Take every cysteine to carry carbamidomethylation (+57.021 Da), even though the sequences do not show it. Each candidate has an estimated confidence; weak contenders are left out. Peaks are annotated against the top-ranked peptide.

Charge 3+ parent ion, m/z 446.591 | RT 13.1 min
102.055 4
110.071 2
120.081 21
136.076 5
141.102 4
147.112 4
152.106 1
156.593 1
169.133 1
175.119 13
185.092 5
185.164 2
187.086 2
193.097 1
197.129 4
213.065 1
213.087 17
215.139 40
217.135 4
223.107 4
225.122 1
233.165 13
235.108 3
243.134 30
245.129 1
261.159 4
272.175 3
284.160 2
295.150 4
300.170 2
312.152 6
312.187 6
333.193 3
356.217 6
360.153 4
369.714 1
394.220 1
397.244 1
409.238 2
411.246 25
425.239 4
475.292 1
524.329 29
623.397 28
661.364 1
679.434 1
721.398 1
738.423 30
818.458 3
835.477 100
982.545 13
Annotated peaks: imm E (102.055) | imm H (110.071) | imm F (120.081) | y2++ (156.593) | y1 (175.119) | internal PD-CO (185.092) | internal PD (213.087) | a2 (215.139) | internal FP-CO (217.135) | b2-H2O (225.122) | internal IF-CO (233.165) | b2 (243.134) | internal FP (245.129) | internal IF (261.159) | y2-NH3 (295.150) | b3 (356.217) | internal FPD (360.153) | y6++ (369.714) | y3-NH3 (394.220) | y7-H2O++ (409.238) | y3 (411.246) | internal PDVL (425.239) | y4 (524.329) | y5 (623.397) | internal PDVLVH (661.364) | y6-NH3 (721.398) | y6 (738.423) | y7-NH3 (818.458) | y7 (835.477) | y8 (982.545)
Ranking: {"LEIFPDVLVHR": 0.99}
Modified residues: none
Explained intensity: 88%
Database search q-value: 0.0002
Observed mass: 1336.751 Da
Order not fixed by the main ion series: L1-E2

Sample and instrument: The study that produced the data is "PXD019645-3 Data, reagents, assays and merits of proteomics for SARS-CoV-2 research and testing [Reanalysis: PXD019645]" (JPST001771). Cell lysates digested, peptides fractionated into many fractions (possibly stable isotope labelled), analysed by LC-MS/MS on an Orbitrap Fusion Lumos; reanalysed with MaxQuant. Sample conditions: material: cells. Digestion protease: trypsin. Instrument used: Orbitrap Fusion Lumos.